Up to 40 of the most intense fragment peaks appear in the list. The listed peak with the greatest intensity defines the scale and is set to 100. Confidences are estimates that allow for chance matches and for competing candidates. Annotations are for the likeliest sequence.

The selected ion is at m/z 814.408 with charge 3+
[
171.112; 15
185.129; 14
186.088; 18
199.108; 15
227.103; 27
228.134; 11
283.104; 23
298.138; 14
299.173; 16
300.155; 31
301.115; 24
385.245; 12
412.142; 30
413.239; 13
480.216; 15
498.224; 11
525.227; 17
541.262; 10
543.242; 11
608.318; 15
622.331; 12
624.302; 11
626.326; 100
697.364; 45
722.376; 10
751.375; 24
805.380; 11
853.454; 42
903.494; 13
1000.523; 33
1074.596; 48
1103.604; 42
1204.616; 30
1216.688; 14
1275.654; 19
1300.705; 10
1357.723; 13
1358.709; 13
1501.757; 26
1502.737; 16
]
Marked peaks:
626.326 → y6
697.364 → y7 +A
853.454 → y9 +GV
1000.523 → y10 +F
1204.616 → y12 +GF
1275.654 → y13 +A
1501.757 → y15 +PE
751.375 → y15^2
543.242 → b5
608.318 → y6-H2O
412.142 → b4-H2O
525.227 → b5-H2O
624.302 → b6-H2O
171.112 → internal VA
186.088 → internal GQ
199.108 → internal PE-CO
227.103 → internal PE
228.134 → internal IN
298.138 → internal PEA
299.173 → internal GQL
301.115 → internal DGQ
Suggested sequence: EDGQLVAINPEAGFFGVAPGTSHK (prob. 90%)
Formula: C109H165N29O35
Monoisotopic mass: 2440.2023 Da
Share of listed intensity explained: 62%
Bond coverage: 8 of 23
Protein: phosphoenolpyruvate carboxykinase (GTP) (M513_02015, A0A085MIT4)
Residues: 352-375
Organism: Trichuris suis
Order not shown by the fragments: E1-L5, V6-N9, P10-E11, G13-F14, G16-V17, P19-K24
Probably mixed in: IADLISLNNNLTSIK (2+), giving b2 185.129, b3 300.155, b4 413.239, y8 903.494, y10 1103.604, y11 1216.688

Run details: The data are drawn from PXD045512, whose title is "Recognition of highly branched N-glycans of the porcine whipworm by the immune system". The sample derives from Trichuris suis. Enzyme: trypsin. Instrument: Q Exactive.